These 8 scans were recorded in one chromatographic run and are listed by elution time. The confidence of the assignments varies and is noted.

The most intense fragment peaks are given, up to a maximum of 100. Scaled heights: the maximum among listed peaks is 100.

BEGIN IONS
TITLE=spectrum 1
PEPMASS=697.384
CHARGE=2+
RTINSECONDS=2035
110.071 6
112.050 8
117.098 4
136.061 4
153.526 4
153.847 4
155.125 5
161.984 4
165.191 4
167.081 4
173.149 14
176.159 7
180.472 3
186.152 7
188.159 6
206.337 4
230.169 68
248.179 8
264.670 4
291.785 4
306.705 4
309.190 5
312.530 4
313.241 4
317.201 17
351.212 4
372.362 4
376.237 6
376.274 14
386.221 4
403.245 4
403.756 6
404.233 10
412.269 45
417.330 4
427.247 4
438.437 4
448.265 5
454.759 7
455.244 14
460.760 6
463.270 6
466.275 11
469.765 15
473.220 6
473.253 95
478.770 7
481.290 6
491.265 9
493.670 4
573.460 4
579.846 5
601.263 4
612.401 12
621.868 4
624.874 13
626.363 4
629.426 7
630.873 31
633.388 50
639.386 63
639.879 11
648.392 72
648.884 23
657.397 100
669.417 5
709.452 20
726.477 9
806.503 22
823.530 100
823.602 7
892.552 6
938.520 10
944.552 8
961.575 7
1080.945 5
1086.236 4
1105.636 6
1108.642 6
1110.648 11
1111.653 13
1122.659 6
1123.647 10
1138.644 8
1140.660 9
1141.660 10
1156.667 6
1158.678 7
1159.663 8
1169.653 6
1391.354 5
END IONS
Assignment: [TMT6plex]-SSS[Phospho]PPPRK[TMT6plex] - high, 99%
Mods: a TMT 6/10/11-plex tag on the N-terminus, phosphorylation on S3 and a TMT 6/10/11-plex tag on K8 | Bonds covered: 6 of 7 | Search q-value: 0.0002 | Species: Homo sapiens
Fragment matches: tag ion at 230.169, b(1) at 317.201, int PPR at 351.212, a(2) at 376.237, y(1) at 376.274, b(2)-H2O at 386.221, y(5)-NH3^2 at 403.756, b(2) at 404.233, y(5)^2 at 412.269, int PPPR at 448.265, b(7)-H3PO4^2 at 460.760, b(3)-H3PO4 at 473.253, y(3)-NH3 at 612.401, y(3) at 629.426, parent-H3PO4^2 at 648.392, y(4)-NH3 at 709.452, y(4) at 726.477, y(5)-NH3 at 806.503, y(5) at 823.530, y(6)-H3PO4 at 892.552

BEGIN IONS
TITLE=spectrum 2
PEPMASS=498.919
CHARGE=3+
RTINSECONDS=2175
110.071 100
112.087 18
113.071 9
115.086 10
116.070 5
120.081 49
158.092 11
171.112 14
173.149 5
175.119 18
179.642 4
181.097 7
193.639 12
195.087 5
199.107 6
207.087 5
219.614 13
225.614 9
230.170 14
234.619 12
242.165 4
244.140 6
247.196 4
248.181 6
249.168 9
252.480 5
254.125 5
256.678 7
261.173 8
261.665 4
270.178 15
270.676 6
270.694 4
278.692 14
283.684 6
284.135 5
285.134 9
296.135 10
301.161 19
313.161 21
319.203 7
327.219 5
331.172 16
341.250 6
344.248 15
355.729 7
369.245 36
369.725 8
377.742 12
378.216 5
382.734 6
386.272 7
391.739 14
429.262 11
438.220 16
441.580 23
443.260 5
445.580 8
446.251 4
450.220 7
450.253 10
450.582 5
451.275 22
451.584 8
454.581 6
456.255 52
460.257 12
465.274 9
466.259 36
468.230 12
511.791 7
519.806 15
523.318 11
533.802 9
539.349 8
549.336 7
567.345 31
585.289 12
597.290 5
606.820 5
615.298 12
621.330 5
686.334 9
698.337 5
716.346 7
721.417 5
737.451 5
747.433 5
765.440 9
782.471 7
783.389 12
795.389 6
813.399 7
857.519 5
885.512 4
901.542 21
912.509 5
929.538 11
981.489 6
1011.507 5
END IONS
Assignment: [TMT6plex]-RPTPTFHSS[Phospho]R - fairly high, 90% / [TMT6plex]-RPTPTFHS[Phospho]SR - very low, 10%
Mods: a TMT 6/10/11-plex tag on the N-terminus and phosphorylation on S9 | Bonds covered: 6 of 9 | Species: Homo sapiens
Fragment matches, taking the likeliest candidate: immonium H at 110.071, immonium R-NH3 at 112.087, immonium F at 120.081, y(1)-NH3 at 158.092, y(1) at 175.119, b(1)^2 at 193.639, tag ion at 230.170, y(4)-H3PO4^2 at 234.619, b(2)^2 at 242.165, y(2)-H3PO4 at 244.140, b(3)-H2O^2 at 283.684, y(3)-H3PO4 at 331.172, b(5)-H2O^2 at 382.734, b(1) at 386.272, b(5)^2 at 391.739, b(6)^2 at 465.274, parent-H3PO4^3 at 466.259, y(4)-H3PO4 at 468.230, b(7)^2 at 533.802, b(3)-NH3 at 567.345, y(5)-H3PO4 at 615.298, y(6)-H3PO4 at 716.346, b(5)-NH3 at 765.440, b(5) at 782.471, y(7)-H3PO4 at 813.399, a(6) at 901.542, b(6)-NH3 at 912.509, b(6) at 929.538, y(9)-H3PO4 at 1011.507

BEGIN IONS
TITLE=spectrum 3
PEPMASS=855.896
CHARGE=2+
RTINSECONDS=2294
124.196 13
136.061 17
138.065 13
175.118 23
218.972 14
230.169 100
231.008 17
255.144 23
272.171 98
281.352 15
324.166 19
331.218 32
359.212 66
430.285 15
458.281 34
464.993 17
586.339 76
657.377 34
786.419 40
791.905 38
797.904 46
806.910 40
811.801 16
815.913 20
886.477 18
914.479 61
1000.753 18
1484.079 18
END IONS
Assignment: [TMT6plex]-EVQAEQPSSSS[Phospho]PR - medium, 75% / [TMT6plex]-EVQAEQPS[Phospho]SSSPR - very low, 10% / [TMT6plex]-EVQAEQPSS[Phospho]SSPR - very low, 5% / [TMT6plex]-EVQAEQPSSS[Phospho]SPR - very low, 5%
Species: Homo sapiens
Fragment matches, taking the likeliest candidate: y(1) at 175.118, tag ion at 230.169, y(2)-NH3 at 255.144, y(2) at 272.171, a(1) at 331.218, b(1) at 359.212, a(2) at 430.285, b(2) at 458.281, b(3) at 586.339, b(4) at 657.377, b(5) at 786.419, parent-H3PO4^2 at 806.910, a(6) at 886.477, b(6) at 914.479

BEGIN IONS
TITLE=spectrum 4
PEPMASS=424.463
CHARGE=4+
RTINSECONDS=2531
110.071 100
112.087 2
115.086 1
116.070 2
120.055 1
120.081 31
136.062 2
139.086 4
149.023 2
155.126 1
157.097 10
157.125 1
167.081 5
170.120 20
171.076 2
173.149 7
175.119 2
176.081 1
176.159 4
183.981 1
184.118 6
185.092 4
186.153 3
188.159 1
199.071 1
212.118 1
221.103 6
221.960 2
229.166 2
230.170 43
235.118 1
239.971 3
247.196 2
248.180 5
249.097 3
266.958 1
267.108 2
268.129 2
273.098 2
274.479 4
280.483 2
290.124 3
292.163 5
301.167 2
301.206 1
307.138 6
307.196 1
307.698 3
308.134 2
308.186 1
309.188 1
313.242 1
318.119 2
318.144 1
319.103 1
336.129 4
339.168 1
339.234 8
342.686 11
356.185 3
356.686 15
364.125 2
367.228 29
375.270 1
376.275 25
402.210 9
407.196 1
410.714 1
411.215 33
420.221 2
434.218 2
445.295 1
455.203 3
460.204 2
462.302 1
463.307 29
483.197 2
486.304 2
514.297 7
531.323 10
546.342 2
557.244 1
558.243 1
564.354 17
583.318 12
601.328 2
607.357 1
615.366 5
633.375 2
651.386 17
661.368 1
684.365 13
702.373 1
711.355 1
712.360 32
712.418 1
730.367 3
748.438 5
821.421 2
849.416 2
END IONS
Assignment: [TMT6plex]-HFS[Phospho]EHPSTSK[TMT6plex] - high, 98%
Mods: a TMT 6/10/11-plex tag on the N-terminus, phosphorylation on S3 and a TMT 6/10/11-plex tag on K10 | Bonds covered: 7 of 9 | Species: Homo sapiens
Fragment matches: immonium H at 110.071, immonium F at 120.081, int PS-CO at 157.097, int PS-H2O at 167.081, b(1)^2 at 184.118, int PS at 185.092, tag ion at 230.170, int HP at 235.118, int EH-H2O at 249.097, int EH at 267.108, b(3)-H3PO4^2 at 292.163, a(1) at 339.234, b(4)-H3PO4^2 at 356.686, b(1) at 367.228, y(1) at 376.275, y(2)-H2O at 445.295, y(2) at 463.307, a(2) at 486.304, b(2) at 514.297, y(3)-H2O at 546.342, y(3) at 564.354, b(3)-H3PO4 at 583.318, y(4)-H2O at 633.375, y(4) at 651.386, b(4)-H3PO4 at 712.360, y(5) at 748.438, b(5)-H3PO4 at 849.416

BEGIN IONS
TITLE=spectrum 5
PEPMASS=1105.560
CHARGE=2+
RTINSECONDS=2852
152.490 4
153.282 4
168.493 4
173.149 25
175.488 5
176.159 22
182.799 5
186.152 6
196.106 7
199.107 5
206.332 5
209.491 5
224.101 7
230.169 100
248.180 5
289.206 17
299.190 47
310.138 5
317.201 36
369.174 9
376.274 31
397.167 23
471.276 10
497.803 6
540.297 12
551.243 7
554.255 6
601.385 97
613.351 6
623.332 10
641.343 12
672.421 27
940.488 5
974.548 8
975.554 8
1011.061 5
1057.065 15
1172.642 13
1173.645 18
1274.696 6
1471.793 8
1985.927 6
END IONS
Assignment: [TMT6plex]-S[Phospho]PGSTPTTPTSSQAPQK[TMT6plex] - medium, 80% / [TMT6plex]-SPGST[Phospho]PTTPTSSQAPQK[TMT6plex] - very low, 10% / [TMT6plex]-SPGS[Phospho]TPTTPTSSQAPQK[TMT6plex] - very low, 10%
Species: Homo sapiens
Fragment matches, taking the likeliest candidate: tag ion at 230.169, a(1) at 369.174, y(1) at 376.274, b(1) at 397.167, b(4)-H3PO4 at 540.297, b(3) at 551.243, y(3) at 601.385, b(5)-H3PO4 at 641.343, y(4) at 672.421, b(8)-H3PO4 at 940.488, y(7) at 974.548, y(7) isotope at 975.554, y(9) at 1172.642, y(9) isotope at 1173.645, y(12) at 1471.793

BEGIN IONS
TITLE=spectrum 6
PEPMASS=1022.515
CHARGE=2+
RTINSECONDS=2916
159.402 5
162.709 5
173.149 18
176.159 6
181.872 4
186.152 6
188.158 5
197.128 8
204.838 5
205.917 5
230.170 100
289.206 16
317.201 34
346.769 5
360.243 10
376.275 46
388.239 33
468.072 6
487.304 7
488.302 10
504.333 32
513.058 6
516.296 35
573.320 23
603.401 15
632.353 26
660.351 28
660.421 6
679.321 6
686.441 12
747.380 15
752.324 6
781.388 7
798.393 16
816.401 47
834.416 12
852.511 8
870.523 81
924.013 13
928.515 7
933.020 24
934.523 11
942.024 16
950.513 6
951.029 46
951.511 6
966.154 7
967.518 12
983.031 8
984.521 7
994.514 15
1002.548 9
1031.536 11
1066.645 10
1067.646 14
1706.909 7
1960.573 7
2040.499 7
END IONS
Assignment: [TMT6plex]-SAQGSSS[Phospho]PVPSM[Oxidation]VQK[TMT6plex] - medium, 75% / [TMT6plex]-SAQGSSSPVPS[Phospho]M[Oxidation]VQK[TMT6plex] - very low, 20%
Species: Homo sapiens
Fragment matches, taking the likeliest candidate: tag ion at 230.170, a(1) at 289.206, b(1) at 317.201, a(2) at 360.243, y(1) at 376.275, b(2) at 388.239, y(2)-NH3 at 487.304, a(3) at 488.302, y(2) at 504.333, b(3) at 516.296, b(4) at 573.320, y(3) at 603.401, a(5) at 632.353, b(5) at 660.351, y(4)-CH4SO at 686.441, b(6) at 747.380, b(7)-H3PO4 at 816.401, y(6)-CH4SO at 870.523, y(6) at 934.523, y(8)-CH4SO at 1066.645

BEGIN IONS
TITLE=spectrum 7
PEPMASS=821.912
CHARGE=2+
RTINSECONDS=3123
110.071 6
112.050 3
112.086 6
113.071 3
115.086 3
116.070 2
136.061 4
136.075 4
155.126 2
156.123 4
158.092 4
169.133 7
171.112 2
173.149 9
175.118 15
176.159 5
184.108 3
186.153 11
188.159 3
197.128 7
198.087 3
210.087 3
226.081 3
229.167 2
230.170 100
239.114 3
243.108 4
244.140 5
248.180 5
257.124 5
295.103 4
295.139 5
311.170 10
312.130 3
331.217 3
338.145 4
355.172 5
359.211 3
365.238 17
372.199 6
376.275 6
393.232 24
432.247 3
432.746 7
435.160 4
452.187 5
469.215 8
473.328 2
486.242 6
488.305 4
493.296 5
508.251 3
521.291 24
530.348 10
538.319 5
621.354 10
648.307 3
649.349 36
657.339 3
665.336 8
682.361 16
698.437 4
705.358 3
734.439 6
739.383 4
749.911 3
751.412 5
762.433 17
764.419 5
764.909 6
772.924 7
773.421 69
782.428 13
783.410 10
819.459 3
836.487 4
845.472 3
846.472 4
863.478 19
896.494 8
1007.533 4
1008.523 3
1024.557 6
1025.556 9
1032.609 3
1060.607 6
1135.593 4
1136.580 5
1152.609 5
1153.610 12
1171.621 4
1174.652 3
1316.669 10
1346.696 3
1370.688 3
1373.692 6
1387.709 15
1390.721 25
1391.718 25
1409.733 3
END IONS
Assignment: [TMT6plex]-YQQITPVNQS[Phospho]R - high, 99%
Mods: a TMT 6/10/11-plex tag on the N-terminus and phosphorylation on S10 | Bonds covered: 6 of 10 | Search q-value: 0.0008 | Species: Homo sapiens
Fragment matches: immonium R-NH3 at 112.086, immonium Y at 136.075, y(1)-NH3 at 158.092, y(1) at 175.118, tag ion at 230.170, y(2)-H3PO4 at 244.140, int PVN at 311.170, a(1) at 365.238, y(3)-H3PO4 at 372.199, b(1) at 393.232, y(4)-H3PO4 at 486.242, a(2) at 493.296, b(2) at 521.291, a(3) at 621.354, b(3) at 649.349, y(6)-H3PO4 at 682.361, a(4) at 734.439, b(4) at 762.433, parent-H3PO4^2 at 772.924, y(7)-H3PO4 at 783.410, b(5)-H2O at 845.472, b(5) at 863.478, y(8)-H3PO4 at 896.494, y(9)-H3PO4 at 1024.557, y(10)-H3PO4 at 1152.609

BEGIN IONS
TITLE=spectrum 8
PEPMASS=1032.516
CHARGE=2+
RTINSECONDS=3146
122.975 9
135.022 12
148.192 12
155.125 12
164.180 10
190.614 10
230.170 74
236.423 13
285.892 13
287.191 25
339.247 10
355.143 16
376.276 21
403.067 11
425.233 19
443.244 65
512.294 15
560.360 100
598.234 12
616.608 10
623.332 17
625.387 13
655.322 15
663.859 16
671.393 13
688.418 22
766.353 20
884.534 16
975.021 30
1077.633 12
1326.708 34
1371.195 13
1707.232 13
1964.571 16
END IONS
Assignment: [TMT6plex]-GSS[Phospho]PTPPC[Carbamidomethyl]SPVQPSK[TMT6plex] - low, 50% / [TMT6plex]-GSSPT[Phospho]PPC[Carbamidomethyl]SPVQPSK[TMT6plex] - very low, 20% / [TMT6plex]-GSSPTPPC[Carbamidomethyl]S[Phospho]PVQPSK[TMT6plex] - very low, 15% / anything else - very low, 15%
Species: Homo sapiens
Fragment matches, taking the likeliest candidate: tag ion at 230.170, b(1) at 287.191, int PPC[Carbamidomethyl] at 355.143, y(1) at 376.276, b(3)-H3PO4 at 443.244, y(3) at 560.360, y(4)-NH3 at 671.393, y(4) at 688.418, y(6) at 884.534

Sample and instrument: Sample species: Homo sapiens. Proteins were subjected to digestion with trypsin. The experiment used Q Exactive as its mass spectrometer.